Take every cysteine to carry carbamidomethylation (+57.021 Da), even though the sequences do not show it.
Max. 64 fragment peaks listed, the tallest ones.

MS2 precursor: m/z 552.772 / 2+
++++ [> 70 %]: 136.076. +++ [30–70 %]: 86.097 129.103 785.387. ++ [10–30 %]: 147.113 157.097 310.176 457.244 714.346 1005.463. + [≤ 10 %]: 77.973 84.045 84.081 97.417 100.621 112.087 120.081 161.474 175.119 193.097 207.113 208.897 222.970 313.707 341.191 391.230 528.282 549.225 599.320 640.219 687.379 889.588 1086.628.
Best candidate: VGYADAAFYK (prob. 99%)
Molecular formula: C53H73N11O15
Share of listed intensity explained: 72%
Bonds covered: 9 of 9
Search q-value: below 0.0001
Taxon: Nitrososphaera viennensis
Measured neutral mass: 1103.529 Da
Peaks accounted for: 147.113 is y1, 310.176 is y2, 457.244 is y3, 528.282 is y4, 599.320 is y5, 714.346 is y6, 785.387 is y7, 1005.463 is y9, 157.097 is b2, 129.103 is a2, 84.081 is imm K-NH3, 120.081 is imm F, 136.076 is imm Y

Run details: The sample was sourced from Nitrososphaera viennensis EN76. Experimental condition: strain: EN76; material: cells; treatment: copper limitation (TETA chelator); time: 13 days; extract: TRIzol protein extract. The protease used was trypsin. Instrument | Q Exactive Plus. Where isotope peaks gave a fragment's charge, it was converted to its singly charged m/z.